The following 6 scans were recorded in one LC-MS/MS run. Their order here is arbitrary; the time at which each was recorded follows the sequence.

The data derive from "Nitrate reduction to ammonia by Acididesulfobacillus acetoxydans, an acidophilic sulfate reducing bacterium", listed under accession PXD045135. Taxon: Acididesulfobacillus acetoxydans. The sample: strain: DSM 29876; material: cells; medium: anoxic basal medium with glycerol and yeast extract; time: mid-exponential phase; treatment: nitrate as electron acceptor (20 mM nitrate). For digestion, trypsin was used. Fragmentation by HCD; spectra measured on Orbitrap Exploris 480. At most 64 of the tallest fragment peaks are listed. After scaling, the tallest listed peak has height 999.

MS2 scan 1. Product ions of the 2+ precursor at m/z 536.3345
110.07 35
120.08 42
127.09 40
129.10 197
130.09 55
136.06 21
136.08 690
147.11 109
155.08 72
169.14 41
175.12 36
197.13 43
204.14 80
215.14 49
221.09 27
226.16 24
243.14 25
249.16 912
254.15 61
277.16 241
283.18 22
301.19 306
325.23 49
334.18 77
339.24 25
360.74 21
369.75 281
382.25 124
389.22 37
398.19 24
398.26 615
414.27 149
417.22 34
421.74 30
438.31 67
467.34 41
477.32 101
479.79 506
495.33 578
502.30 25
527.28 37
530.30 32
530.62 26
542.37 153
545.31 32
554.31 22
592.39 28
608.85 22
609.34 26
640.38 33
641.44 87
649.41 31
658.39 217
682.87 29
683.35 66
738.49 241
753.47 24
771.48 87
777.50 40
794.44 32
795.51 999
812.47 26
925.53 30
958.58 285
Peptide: IYGPVKLPGK, near certain, 99%
Fragment annotation: internal-GP-CO = 127.09, y(1)-H2O = 129.10, y(1)-NH3 = 130.09, immonium Y = 136.08, y(1) = 147.11, internal-GP = 155.08, internal-PV-CO = 169.14, internal-PV = 197.13, y(2) = 204.14, internal-YG = 221.09, a(2) = 249.16, internal-GPV = 254.15, b(2) = 277.16, y(3)-H2O = 283.18, y(3) = 301.19, internal-PVK = 325.23, b(3) = 334.18, internal-KLP = 339.24, y(7)²⁺ = 369.75, internal-GPVK = 382.25, y(8)²⁺ = 398.26, y(4) = 414.27, internal-YGPV = 417.22, internal-PVKL = 438.31, y(9)²⁺ = 479.79, a(5) = 502.30, b(5) = 530.30, y(5) = 542.37, internal-PVKLPG = 592.39, b(6)-H2O = 640.38, y(6) = 641.44, b(6) = 658.39, y(7) = 738.49, b(7)-H2O = 753.47, b(7) = 771.48, y(8) = 795.51, y(9) = 958.58
Elution time: 17.0 minutes

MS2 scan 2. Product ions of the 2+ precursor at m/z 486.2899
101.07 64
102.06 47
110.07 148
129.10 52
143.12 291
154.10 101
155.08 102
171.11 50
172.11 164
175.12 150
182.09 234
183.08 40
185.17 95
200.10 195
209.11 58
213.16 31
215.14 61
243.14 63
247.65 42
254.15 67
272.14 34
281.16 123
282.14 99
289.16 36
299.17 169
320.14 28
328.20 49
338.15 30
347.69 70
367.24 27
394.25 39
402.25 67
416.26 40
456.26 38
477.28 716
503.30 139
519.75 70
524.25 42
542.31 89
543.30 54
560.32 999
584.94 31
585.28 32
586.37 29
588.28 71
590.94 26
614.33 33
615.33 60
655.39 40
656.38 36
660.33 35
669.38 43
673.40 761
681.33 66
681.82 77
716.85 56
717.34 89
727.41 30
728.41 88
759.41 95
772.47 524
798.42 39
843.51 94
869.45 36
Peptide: QAVLGTLNR, near certain, 99%
Fragment annotation: a(1) = 101.07, internal-AV-CO = 143.12, internal-AV = 171.11, a(2) = 172.11, y(1) = 175.12, b(2)-H2O = 182.09, b(2)-NH3 = 183.08, internal-VL-CO = 185.17, b(2) = 200.10, internal-VL = 213.16, internal-TL = 215.14, y(2)-NH3 = 272.14, b(3)-H2O = 281.16, b(3)-NH3 = 282.14, y(2) = 289.16, b(3) = 299.17, y(6)-H2O²⁺ = 328.20, b(4)-H2O = 394.25, y(3) = 402.25, precursor-H2O²⁺ = 477.28, y(4) = 503.30, y(5)-H2O = 542.31, y(5)-NH3 = 543.30, y(5) = 560.32, y(6)-H2O = 655.39, y(6)-NH3 = 656.38, y(6) = 673.40, y(7) = 772.47, y(8) = 843.51
Likely also present: RVIGQDEAVAAVAR, charge 3, m/z 485.61; its peaks: y(4) = 416.26, y(6) = 586.37, b(7) = 798.42, b(8) = 869.45
Elution time: 14.6 minutes

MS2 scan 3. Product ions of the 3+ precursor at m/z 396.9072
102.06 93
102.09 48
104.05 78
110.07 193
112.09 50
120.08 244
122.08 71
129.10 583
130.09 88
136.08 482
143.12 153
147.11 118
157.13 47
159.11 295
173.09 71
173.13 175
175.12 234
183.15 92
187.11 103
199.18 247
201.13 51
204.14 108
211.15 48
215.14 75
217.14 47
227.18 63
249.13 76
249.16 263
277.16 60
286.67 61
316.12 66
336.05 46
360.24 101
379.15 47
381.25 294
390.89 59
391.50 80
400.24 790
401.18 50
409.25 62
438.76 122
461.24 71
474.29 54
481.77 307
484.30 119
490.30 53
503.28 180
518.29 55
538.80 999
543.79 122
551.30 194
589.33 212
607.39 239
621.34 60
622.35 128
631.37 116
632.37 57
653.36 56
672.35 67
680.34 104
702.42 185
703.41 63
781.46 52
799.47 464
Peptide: ILYPLKQEGK, near certain, 99%
Fragment annotation: immonium E = 102.06, y(1)-H2O = 129.10, y(1)-NH3 = 130.09, immonium Y = 136.08, y(1) = 147.11, y(2)-NH3 = 187.11, a(2) = 199.18, y(2) = 204.14, b(2) = 227.18, y(7)²⁺ = 400.24, y(4) = 461.24, y(8)²⁺ = 481.77, y(5) = 589.33, y(6) = 702.42, y(7)-H2O = 781.46, y(7) = 799.47
Elution time: 14.0 minutes

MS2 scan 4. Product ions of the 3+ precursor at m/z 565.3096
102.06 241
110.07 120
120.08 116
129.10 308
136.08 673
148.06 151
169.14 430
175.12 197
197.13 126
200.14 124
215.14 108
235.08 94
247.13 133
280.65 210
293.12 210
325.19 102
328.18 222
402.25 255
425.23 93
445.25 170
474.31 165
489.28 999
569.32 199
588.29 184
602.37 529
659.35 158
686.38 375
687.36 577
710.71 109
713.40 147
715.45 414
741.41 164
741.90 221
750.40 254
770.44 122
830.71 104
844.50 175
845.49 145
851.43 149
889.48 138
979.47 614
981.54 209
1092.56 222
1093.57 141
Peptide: RGNPYVYELLSGLGR, near certain, 99%
Fragment annotation: immonium E = 102.06, immonium Y = 136.08, y(1) = 175.12, internal-YE = 293.12, b(3) = 328.18, y(4) = 402.25, b(4) = 425.23, y(5) = 489.28, b(5) = 588.29, y(6) = 602.37, b(6) = 687.36, y(7) = 715.45, y(8) = 844.50, b(8) = 979.47, b(9) = 1092.56
Elution time: 36.7 minutes

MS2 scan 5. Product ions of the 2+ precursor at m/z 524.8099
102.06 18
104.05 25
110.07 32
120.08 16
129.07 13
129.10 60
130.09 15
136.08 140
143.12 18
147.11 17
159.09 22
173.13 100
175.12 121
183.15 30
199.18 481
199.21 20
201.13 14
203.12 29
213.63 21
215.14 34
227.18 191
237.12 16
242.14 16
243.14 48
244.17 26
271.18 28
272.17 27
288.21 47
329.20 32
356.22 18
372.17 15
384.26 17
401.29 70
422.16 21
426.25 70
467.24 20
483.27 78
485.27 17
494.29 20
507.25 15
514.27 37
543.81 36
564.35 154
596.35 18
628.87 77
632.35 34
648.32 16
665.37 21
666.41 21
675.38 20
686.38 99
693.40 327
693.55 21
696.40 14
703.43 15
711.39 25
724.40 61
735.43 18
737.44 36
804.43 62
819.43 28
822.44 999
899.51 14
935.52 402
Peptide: ILEEYLLR, near certain, 99%
Fragment annotation: immonium E = 102.06, immonium Y = 136.08, y(1) = 175.12, a(2) = 199.18, internal-LE-CO = 215.14, b(2) = 227.18, internal-LE = 243.14, y(2)-NH3 = 271.18, y(2) = 288.21, b(3) = 356.22, y(3)-NH3 = 384.26, y(3) = 401.29, internal-EEY = 422.16, b(4) = 485.27, y(4) = 564.35, b(5) = 648.32, y(5) = 693.40, y(6)-H2O = 804.43, y(6) = 822.44, y(7) = 935.52
Likely also present: KVHAWIPIDGTYDLGPGPR, charge 4, m/z 523.78; its peaks: y(2) = 272.17, y(3) = 329.20, y(4) = 426.25, y(5) = 483.27, y(6) = 596.35, y(7) = 711.39, b(6) = 735.43
Elution time: 28.2 minutes

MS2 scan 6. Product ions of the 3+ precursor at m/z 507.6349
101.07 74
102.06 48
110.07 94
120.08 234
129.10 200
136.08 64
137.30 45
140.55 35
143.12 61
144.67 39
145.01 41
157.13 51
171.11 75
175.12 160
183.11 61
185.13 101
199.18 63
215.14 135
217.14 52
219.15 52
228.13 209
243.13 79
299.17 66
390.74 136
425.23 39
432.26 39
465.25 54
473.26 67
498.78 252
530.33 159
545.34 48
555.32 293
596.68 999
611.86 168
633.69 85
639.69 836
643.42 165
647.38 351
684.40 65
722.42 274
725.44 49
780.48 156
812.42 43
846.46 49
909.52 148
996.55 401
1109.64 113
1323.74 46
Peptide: AGVALISEHIELLR, near certain, 99%
Fragment annotation: a(2) = 101.07, immonium E = 102.06, immonium H = 110.07, internal-VA-CO = 143.12, internal-AL-CO = 157.13, internal-VA = 171.11, y(1) = 175.12, internal-AL = 185.13, internal-IE-CO = 215.14, b(3) = 228.13, internal-IE = 243.13, b(4) = 299.17, y(6)²⁺ = 390.74, y(8)²⁺ = 498.78, y(4) = 530.33, y(9)²⁺ = 555.32, y(10)²⁺ = 611.86, y(5) = 643.42, y(11)²⁺ = 647.38, y(6) = 780.48, y(7) = 909.52, y(8) = 996.55, y(9) = 1109.64
Elution time: 30.9 minutes